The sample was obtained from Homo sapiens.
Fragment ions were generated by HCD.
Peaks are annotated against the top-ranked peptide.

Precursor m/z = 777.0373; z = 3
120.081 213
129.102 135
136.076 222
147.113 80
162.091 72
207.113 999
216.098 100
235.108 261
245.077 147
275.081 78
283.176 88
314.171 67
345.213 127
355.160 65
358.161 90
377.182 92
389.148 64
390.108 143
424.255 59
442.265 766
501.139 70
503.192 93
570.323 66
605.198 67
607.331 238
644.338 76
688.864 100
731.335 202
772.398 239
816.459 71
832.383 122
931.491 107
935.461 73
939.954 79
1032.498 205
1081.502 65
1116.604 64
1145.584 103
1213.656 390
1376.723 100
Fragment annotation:
147.113  y1
345.213  y3
442.265  y4
570.323  y5
816.459  y7
931.491  y8
1116.604  y10
1213.656  y11
607.331  y11++
1376.723  y12
688.864  y12++
939.954  y16++
235.108  b2
129.102  y1-H2O
424.255  y4-H2O
207.113  a2
216.098  SQ internal
275.081  NC[+57.0215] internal
283.176  PGK internal
389.148  C[+57.0215]DI internal
390.108  NC[+57.0215]D internal
503.192  NC[+57.0215]DI internal
644.338  PGKDFV internal
120.081  immonium F
136.076  immonium Y
Leading candidate: SFSQNC[+57.0215]DIYPGKDFVQPPTK selected as M+1 - fairly confident
Explained intensity: 74%
Bonds covered: 11 of 19
Protein match: Kininogen-1 (KNG1, P01042)
Protein positions: 243-262
Species: Homo sapiens
Residues whose order the peaks leave open: S1-F2, S3-Q4, N5-I8, G11-K12, F14-V15, P18-T19